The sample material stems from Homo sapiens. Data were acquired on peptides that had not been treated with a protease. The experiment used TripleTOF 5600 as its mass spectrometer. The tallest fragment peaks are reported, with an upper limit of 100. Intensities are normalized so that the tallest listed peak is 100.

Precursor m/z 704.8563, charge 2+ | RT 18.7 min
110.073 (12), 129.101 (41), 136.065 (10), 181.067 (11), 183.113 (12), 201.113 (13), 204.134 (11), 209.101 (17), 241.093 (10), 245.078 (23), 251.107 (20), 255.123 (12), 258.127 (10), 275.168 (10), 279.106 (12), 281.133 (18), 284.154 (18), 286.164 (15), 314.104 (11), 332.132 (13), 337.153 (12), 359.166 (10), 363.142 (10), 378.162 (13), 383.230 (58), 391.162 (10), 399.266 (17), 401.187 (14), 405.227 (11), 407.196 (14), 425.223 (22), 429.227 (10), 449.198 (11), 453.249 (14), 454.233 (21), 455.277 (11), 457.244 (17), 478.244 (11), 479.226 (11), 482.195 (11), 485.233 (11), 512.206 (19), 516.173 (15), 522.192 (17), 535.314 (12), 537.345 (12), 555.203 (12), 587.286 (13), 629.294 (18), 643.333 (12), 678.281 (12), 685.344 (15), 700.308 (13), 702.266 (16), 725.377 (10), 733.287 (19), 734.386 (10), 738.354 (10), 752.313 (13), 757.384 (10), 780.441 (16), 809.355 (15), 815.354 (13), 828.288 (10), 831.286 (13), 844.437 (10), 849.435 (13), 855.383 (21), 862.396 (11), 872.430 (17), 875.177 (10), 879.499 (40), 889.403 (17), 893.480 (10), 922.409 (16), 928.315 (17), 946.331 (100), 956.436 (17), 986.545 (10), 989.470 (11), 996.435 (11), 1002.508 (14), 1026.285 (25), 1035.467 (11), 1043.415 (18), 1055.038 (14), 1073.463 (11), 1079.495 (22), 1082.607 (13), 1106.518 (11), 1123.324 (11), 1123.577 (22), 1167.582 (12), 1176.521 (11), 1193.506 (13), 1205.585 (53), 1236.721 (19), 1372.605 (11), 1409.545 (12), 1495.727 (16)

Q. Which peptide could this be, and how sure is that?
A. GDLDEVKDYVAKG
Chance of being right: 99%

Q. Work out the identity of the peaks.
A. 204.13 (y2); 275.17 (y3); 401.19 (b4); 512.21 (b5-H2O); 629.29 (b6); 757.38 (b7); 780.44 (y7); 855.38 (b8-NH3); 872.43 (b8); 879.50 (y8); 1035.47 (b9); 1106.52 (y10-NH3); 1123.58 (y10); 1205.59 (b11)

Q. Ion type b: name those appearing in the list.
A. b4, b6, b7, b8, b9 and b11.

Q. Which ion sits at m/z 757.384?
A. The signal at m/z 757.384 corresponds to b7, namely the first 7 residues (GDLDEVK), charge 1+.